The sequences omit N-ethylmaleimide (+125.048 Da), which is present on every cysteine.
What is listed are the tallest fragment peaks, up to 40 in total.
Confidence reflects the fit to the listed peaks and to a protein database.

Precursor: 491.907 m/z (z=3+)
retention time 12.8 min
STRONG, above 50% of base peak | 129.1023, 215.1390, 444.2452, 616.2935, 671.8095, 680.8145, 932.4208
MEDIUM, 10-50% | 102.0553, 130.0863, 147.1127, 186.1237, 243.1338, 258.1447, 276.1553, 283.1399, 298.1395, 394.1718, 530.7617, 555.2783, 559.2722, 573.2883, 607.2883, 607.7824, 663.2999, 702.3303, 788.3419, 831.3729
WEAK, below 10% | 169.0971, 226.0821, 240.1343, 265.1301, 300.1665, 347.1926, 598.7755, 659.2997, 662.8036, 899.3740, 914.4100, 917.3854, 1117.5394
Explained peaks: 147.1127 [y(1)+] | 276.1553 [y(2)+] | 347.1926 [y(3)+] | 444.2452 [y(4)+] | 573.2883 [y(5)+] | 702.3303 [y(6)+] | 831.3729 [y(7)+] | 932.4208 [y(8)+] | 530.7617 [y(9)++] | 1117.5394 [y(10)+] | 559.2722 [y(10)++] | 616.2935 [y(11)++] | 680.8145 [y(12)++] | 243.1338 [b(2)+] | 129.1023 [y(1)-H2O+] | 130.0863 [y(1)-NH3+] | 258.1447 [y(2)-H2O+] | 555.2783 [y(5)-H2O+] | 914.4100 [y(8)-H2O+] | 607.2883 [y(11)-H2O++] | 607.7824 [y(11)-NH3++] | 671.8095 [y(12)-H2O++] | 215.1390 [a(2)+] | 169.0971 [int(PA)] | 186.1237 [int(GK)] | 298.1395 [int(EPA)] | 300.1665 [int(NGK)] | 102.0553 [imm(E)]
ID: IENGKTEEEPAEK
Confidence in the match: 99%
Other candidates: none close
Molecular formula: C61H100N16O26; Monoisotopic mass: 1472.6995 Da; Intensity explained: 89%; Backbone bonds with an ion: 12 of 12; From protein: Prothymosin alpha (CELE_T24B8.3, Q22719); Species: Caenorhabditis elegans; Neutral mass: 1472.699 Da

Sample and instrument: The sample was prepared from Caenorhabditis elegans. Protease: trypsin. Run on Q Exactive HF, fragmented with HCD.